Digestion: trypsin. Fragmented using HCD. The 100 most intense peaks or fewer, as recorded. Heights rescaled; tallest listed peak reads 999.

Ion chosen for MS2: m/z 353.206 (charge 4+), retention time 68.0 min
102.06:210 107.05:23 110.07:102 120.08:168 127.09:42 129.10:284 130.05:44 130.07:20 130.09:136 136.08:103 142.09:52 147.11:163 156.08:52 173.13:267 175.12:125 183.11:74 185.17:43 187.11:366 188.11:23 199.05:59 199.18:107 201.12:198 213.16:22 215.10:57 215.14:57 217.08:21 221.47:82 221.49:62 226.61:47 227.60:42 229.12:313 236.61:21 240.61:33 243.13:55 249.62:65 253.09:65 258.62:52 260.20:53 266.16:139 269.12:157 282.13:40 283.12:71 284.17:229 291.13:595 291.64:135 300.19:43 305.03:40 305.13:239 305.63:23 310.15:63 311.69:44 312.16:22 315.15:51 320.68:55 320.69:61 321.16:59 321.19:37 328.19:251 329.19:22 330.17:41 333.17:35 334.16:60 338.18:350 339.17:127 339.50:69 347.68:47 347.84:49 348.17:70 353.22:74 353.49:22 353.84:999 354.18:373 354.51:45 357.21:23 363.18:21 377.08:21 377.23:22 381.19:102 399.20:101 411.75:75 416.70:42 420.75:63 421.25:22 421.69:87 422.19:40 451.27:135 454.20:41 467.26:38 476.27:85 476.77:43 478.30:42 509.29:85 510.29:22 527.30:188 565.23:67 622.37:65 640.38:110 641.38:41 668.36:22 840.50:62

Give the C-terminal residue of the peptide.
Residue: lysine (K).

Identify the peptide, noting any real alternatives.
LDVLESLIKDHK (confident, 99%)

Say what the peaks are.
[(102.06, "E immonium"), (110.07, "H immonium"), (129.10, "y1-18"), (130.09, "y1-17"), (147.11, "y1"), (201.12, "a2"), (229.12, "b2"), (266.16, "y2-18"), (284.17, "y2"), (300.19, "a3"), (311.69, "y5-18^2"), (312.16, "LES-18 internal"), (320.69, "y5^2"), (321.19, "y5^2 iso1"), (328.19, "b3"), (329.19, "b3 iso1"), (330.17, "LES internal"), (357.21, "IKD internal"), (377.23, "y6^2"), (381.19, "y3-18"), (399.20, "y3"), (411.75, "y7-18^2"), (420.75, "y7^2"), (421.25, "y7^2 iso1"), (476.27, "y8-18^2"), (476.77, "y8-18^2 iso1"), (509.29, "y4-18"), (510.29, "y4-18 iso1"), (527.30, "y4"), (622.37, "y5-18"), (640.38, "y5"), (641.38, "y5 iso1"), (840.50, "y7")]

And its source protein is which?
Dystonin (DST, Q03001), residues 4879 to 4890.

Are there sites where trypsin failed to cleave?
1, located after K9.